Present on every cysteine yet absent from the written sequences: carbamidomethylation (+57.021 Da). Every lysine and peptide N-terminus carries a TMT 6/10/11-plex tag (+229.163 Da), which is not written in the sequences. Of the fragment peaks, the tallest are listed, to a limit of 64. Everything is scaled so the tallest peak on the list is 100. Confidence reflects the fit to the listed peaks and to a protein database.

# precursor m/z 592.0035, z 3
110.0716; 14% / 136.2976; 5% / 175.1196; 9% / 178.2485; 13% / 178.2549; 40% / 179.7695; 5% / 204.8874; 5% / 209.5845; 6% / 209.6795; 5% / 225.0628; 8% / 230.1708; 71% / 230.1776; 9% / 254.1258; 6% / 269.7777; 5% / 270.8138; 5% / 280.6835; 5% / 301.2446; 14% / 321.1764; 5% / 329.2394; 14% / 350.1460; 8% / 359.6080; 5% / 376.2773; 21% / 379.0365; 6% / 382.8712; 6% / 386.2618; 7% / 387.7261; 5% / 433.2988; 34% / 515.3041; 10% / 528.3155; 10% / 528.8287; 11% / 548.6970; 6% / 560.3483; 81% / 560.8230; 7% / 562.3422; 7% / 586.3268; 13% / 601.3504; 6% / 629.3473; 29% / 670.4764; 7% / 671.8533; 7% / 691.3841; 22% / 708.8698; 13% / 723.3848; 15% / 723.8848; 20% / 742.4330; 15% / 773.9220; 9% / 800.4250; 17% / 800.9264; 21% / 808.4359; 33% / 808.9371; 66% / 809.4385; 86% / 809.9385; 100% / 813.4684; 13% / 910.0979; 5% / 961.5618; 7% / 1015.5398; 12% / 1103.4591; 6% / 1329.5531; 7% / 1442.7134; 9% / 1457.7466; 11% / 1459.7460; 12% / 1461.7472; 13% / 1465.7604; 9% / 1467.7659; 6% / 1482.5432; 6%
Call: VGENLANREEGK
Posterior probability: 99%
Molecular formula: C69[13C]8H130N20[15N]2O25
Matched intensity: 30%
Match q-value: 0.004
From protein: Triosephosphate isomerase (tpiA, B8FXW1)
Precursor neutral mass: 1772.989 Da
Peptide ends: one end was not made by the enzyme
Residues whose order the peaks leave open: N7-R8
Annotated peaks:
ion	m/z
tag ion	230.1708
y2	433.2988
b4	629.3473
y4	691.3841
y1	376.2773
y11++ isotope	723.8848
y11++	723.3848
b5	742.4330
b1	329.2394
a1	301.2446
b6	813.4684
precursor-NH3+++	586.3268
y7-NH3	1015.5398
b3	515.3041
b2	386.2618
y3	562.3422
a4	601.3504

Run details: Sample from Desulfitobacterium hafniense DCB-2. Sample conditions: strain: DCB-2; material: cells; extract: OFF-Gel peptide fraction; fraction: 03. The enzyme used for digestion was trypsin. Instrument = Orbitrap Fusion Lumos; fragmentation = HCD.